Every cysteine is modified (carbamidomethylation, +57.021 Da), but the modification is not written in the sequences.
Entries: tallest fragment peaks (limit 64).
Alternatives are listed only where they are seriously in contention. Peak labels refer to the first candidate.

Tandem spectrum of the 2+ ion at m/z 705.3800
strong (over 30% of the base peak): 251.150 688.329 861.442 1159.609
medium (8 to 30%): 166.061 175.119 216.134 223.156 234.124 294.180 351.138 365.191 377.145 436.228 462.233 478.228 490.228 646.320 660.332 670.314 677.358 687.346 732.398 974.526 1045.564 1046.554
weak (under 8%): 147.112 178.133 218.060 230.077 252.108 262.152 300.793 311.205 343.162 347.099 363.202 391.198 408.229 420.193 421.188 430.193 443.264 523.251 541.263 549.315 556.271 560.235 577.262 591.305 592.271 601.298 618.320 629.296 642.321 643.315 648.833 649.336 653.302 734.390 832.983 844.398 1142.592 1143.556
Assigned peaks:
175.12  y1 +R
262.15  y2 +S
732.40  y7
861.44  y8 +E
974.53  y9 +I
1045.56  y10 +A
1159.61  y11 +N
648.83  y12++ +H
251.15  b2 +LH
365.19  b3 +N
436.23  b4 +A
549.32  b5 +I
618.32  b12++
223.16  a2
252.11  internal-HN
649.34  y12++ M+1
Candidate sequences:
1. LHNAIEGTAQLSR (0.99)
PTMs: none
Intensity explained: 49%
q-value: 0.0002
Source protein: H/ACA ribonucleoprotein complex subunit DKC1 (Dkc1, P40615)
Organism: Rattus norvegicus
Neutral mass: 1408.745 Da

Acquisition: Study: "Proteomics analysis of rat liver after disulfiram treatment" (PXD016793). Sample: Rattus norvegicus. The sample: strain: Sprague-Dawley; material: liver; treatment: disulfiram; dose: 100 mg/kg body weight; medium: standard diet; time: 12 weeks. Protein cleavage by trypsin. Instrument: Q Exactive; fragmentation: HCD.